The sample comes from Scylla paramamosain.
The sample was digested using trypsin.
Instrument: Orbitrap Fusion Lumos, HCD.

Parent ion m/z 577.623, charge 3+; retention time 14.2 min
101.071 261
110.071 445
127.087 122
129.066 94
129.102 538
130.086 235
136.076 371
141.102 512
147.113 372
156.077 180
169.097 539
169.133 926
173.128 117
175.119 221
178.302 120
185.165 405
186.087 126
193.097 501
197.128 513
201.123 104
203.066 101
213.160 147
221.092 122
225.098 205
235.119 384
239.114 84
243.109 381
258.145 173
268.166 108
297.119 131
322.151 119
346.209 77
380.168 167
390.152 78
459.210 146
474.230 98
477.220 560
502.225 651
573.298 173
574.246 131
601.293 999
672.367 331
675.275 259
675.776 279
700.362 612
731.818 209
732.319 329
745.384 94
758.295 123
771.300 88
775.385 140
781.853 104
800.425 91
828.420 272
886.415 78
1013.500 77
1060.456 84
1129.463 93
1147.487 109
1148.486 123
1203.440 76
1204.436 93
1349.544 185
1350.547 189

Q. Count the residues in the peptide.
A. 15 amino acid residues.

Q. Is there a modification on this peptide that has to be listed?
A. None.

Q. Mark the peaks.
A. {"101.071": "imm(Q)", "110.071": "imm(H)", "156.077": "y1", "225.098": "y2-H2O", "239.114": "y4^2", "243.109": "y2", "322.151": "internal-PHS", "380.168": "y3", "459.210": "y4-H2O", "474.230": "a4", "477.220": "y4", "502.225": "b4", "573.298": "a5", "601.293": "b5", "672.367": "a6", "700.362": "b6", "775.385": "y7", "800.425": "a7", "828.420": "b7", "886.415": "y8-NH3", "1013.500": "b9"}

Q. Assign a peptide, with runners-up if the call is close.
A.
#1 TRDEVVQQGQLPHSH [99%]

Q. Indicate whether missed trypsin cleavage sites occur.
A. n = 1; after R2.

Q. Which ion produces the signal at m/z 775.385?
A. m/z 775.385 corresponds to y7, i.e. the last 7 residues (GQLPHSH), charge 1+.

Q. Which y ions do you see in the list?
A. y1, y2, y3, y4 and y7.